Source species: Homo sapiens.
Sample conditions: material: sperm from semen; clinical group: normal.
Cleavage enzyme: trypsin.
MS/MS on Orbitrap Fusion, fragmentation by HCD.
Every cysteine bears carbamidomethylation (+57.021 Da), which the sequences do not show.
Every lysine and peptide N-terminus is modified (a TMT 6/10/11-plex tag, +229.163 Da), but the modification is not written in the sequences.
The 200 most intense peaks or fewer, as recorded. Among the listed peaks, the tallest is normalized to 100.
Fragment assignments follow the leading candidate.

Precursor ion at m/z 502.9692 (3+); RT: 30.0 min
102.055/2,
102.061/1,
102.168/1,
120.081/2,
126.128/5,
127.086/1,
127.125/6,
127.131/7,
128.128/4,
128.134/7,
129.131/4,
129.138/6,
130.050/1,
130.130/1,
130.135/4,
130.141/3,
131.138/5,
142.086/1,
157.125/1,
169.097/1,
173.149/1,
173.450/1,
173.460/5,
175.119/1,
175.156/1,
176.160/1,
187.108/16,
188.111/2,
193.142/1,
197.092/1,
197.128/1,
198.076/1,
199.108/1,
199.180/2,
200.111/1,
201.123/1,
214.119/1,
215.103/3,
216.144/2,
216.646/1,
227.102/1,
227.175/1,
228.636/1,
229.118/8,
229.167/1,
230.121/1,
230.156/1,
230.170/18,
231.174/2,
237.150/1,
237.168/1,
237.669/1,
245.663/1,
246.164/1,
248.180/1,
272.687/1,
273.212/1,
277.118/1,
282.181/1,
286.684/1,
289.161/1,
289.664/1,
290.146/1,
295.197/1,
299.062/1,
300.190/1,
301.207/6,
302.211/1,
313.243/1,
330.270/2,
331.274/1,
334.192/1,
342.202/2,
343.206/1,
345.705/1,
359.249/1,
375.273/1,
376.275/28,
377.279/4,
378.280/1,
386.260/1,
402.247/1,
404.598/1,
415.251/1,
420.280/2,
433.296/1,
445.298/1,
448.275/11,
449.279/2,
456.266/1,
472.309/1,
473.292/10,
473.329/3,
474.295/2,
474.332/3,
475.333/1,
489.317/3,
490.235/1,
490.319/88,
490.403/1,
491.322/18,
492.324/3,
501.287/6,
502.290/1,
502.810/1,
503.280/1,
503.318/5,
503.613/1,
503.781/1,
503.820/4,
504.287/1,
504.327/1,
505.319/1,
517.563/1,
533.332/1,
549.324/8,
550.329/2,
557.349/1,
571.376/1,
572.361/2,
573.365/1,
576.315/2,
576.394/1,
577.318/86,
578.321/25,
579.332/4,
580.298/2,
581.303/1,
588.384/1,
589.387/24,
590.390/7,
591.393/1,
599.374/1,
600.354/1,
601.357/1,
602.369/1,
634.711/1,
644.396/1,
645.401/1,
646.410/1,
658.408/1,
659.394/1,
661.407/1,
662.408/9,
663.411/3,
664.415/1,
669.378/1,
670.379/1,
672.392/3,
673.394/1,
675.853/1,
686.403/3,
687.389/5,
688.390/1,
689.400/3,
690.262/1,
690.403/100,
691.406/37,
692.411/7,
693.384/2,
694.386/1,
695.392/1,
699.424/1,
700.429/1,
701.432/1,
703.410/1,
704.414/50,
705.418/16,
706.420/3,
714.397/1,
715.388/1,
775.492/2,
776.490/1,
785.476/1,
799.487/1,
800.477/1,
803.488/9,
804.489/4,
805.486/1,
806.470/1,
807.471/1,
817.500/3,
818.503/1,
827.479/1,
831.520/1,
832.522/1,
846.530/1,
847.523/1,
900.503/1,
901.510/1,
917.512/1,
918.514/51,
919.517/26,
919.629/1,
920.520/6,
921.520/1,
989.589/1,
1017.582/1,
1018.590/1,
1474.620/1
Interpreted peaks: 102.055 -> immonium E, 120.081 -> immonium F, 126.128 -> reporter, 127.125 -> reporter, 127.131 -> reporter, 128.128 -> reporter, 128.134 -> reporter, 129.131 -> reporter, 129.138 -> reporter, 130.130 -> reporter, 130.135 -> reporter, 130.141 -> reporter, 131.138 -> reporter, 187.108 -> internal-DV-28, 188.111 -> internal-DV-28 M+1, 199.180 -> internal-LI-28, 201.123 -> internal-ID-28, 214.119 -> internal-VN, 215.103 -> internal-DV, 227.175 -> internal-LI, 229.118 -> internal-ID, 230.121 -> internal-ID M+1, 230.170 -> cleaved tag, 231.174 -> cleaved tag M+1, 237.150 -> y2-17^2, 245.663 -> y2^2, 246.164 -> y2^2 M+1, 273.212 -> a1, 277.118 -> internal-FE, 286.684 -> y3-17^2, 295.197 -> y3^2, 301.207 -> b1, 302.211 -> b1 M+1, 342.202 -> internal-LID, 343.206 -> internal-LID M+1, 359.249 -> y1-17, 376.275 -> y1, 377.279 -> y1 M+1, 378.280 -> y1 M+2, 420.280 -> a2, 448.275 -> b2, 449.279 -> b2 M+1, 472.309 -> y2-18, 473.292 -> y2-17, 474.295 -> y2-17 M+1, 490.319 -> y2, 491.322 -> y2 M+1, 492.324 -> y2 M+2, 549.324 -> a3, 550.329 -> a3 M+1, 571.376 -> y3-18, 572.361 -> y3-17, 573.365 -> y3-17 M+1, 577.318 -> b3, 578.321 -> b3 M+1, 589.387 -> y3, 590.390 -> y3 M+1, 591.393 -> y3 M+2, 662.408 -> a4, 663.411 -> a4 M+1, 664.415 -> a4 M+2, 672.392 -> b4-18, 673.394 -> b4-18 M+1, 686.403 -> y4-18, 687.389 -> y4-17, 688.390 -> y4-17 M+1, 690.403 -> b4, 691.406 -> b4 M+1, 692.411 -> b4 M+2, 704.414 -> y4, 705.418 -> y4 M+1, 706.420 -> y4 M+2, 775.492 -> a5, 776.490 -> a5 M+1, 785.476 -> b5-18, 799.487 -> y5-18, 800.477 -> y5-17, 803.488 -> b5, 804.489 -> b5 M+1, 805.486 -> b5 M+2, 817.500 -> y5, 818.503 -> y5 M+1, 900.503 -> b6-18, 901.510 -> b6-18 M+1, 918.514 -> b6, 919.517 -> b6 M+1, 920.520 -> b6 M+2, 921.520 -> b6 M+3, 989.589 -> a7, 1017.582 -> b7, 1018.590 -> b7 M+1
Plausible peptides:
* AFELIDVNK | confident, 99%
Modifications: only the fixed ones | Monoisotopic mass: 1505.8859 Da | Share of listed intensity explained: 88% | Bond coverage: 8 of 8 | Protein: EF-hand calcium-binding domain-containing protein 6 (EFCAB6, Q5THR3) | Position in protein: 180-188 | Observed mass: 1505.886 Da